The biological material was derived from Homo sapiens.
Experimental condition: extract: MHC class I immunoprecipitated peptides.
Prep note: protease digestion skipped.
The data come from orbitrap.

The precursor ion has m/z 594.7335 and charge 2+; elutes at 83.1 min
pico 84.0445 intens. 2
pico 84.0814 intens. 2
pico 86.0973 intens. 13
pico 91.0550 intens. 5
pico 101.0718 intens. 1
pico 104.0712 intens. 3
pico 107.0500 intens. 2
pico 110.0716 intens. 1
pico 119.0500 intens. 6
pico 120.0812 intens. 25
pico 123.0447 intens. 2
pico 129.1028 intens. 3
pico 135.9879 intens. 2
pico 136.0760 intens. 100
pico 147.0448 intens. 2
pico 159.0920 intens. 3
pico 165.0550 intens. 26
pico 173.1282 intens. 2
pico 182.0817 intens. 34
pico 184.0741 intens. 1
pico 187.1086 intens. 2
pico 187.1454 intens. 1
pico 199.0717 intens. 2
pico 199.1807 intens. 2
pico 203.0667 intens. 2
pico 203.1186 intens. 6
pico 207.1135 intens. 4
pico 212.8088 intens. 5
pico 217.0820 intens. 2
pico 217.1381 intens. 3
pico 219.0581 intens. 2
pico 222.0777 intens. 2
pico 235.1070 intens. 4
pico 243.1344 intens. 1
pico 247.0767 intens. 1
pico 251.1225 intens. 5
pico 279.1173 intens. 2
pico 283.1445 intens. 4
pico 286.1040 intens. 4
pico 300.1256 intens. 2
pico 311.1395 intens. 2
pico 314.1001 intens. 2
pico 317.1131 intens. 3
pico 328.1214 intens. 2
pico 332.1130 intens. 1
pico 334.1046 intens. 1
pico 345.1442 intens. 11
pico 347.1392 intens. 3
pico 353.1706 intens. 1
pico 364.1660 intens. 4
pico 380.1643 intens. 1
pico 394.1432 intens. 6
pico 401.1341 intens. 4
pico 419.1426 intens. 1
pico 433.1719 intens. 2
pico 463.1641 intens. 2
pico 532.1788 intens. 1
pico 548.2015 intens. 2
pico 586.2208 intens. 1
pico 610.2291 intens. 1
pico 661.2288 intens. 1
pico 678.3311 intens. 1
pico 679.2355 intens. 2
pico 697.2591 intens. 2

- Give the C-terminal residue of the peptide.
  Tyrosine, symbol Y.

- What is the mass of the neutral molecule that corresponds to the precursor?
  With 1.00728 as the proton mass, (m/z − 1.00728) × 2 = 1187.452 Da.

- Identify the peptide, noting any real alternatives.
  FMDSESFYY
Confidence: confident

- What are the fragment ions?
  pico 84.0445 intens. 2 imm E-H2O
pico 84.0814 intens. 2 ?
pico 86.0973 intens. 13 ?
pico 91.0550 intens. 5 ?
pico 101.0718 intens. 1 ?
pico 104.0712 intens. 3 ?
pico 107.0500 intens. 2 ?
pico 110.0716 intens. 1 ?
pico 119.0500 intens. 6 ?
pico 120.0812 intens. 25 imm F
pico 123.0447 intens. 2 ?
pico 129.1028 intens. 3 ?
pico 135.9879 intens. 2 ?
pico 136.0760 intens. 100 imm Y
pico 147.0448 intens. 2 ?
pico 159.0920 intens. 3 ?
pico 165.0550 intens. 26 ?
pico 173.1282 intens. 2 ?
pico 182.0817 intens. 34 y1
pico 184.0741 intens. 1 ?
pico 187.1086 intens. 2 ?
pico 187.1454 intens. 1 ?
pico 199.0717 intens. 2 internal SE-H2O
pico 199.1807 intens. 2 ?
pico 203.0667 intens. 2 internal DS
pico 203.1186 intens. 6 ?
pico 207.1135 intens. 4 internal SF-CO
pico 212.8088 intens. 5 ?
pico 217.0820 intens. 2 internal SE
pico 217.1381 intens. 3 ?
pico 219.0581 intens. 2 ?
pico 222.0777 intens. 2 ?
pico 235.1070 intens. 4 internal SF
pico 243.1344 intens. 1 ?
pico 247.0767 intens. 1 internal MD
pico 251.1225 intens. 5 a2
pico 279.1173 intens. 2 b2
pico 283.1445 intens. 4 internal FY-CO
pico 286.1040 intens. 4 ?
pico 300.1256 intens. 2 ?
pico 311.1395 intens. 2 internal FY
pico 314.1001 intens. 2 ?
pico 317.1131 intens. 3 ?
pico 328.1214 intens. 2 ?
pico 332.1130 intens. 1 ?
pico 334.1046 intens. 1 ?
pico 345.1442 intens. 11 y2
pico 347.1392 intens. 3 ?
pico 353.1706 intens. 1 ?
pico 364.1660 intens. 4 ?
pico 380.1643 intens. 1 ?
pico 394.1432 intens. 6 b3
pico 401.1341 intens. 4 ?
pico 419.1426 intens. 1 internal DSES
pico 433.1719 intens. 2 ?
pico 463.1641 intens. 2 b4-H2O
pico 532.1788 intens. 1 ?
pico 548.2015 intens. 2 ?
pico 586.2208 intens. 1 prec-NH3(2+)
pico 610.2291 intens. 1 b5
pico 661.2288 intens. 1 ?
pico 678.3311 intens. 1 ?
pico 679.2355 intens. 2 b6-H2O
pico 697.2591 intens. 2 b6

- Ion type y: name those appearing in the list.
  y1 and y2.

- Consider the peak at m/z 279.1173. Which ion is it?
  The peak at m/z 279.1173 is assigned to b2, which represents the first 2 residues (FM), charge 1+.

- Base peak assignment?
  Peak m/z 136.0760 -> imm Y: the immonium ion of tyrosine.

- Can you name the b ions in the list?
  b2, b3, b5 and b6.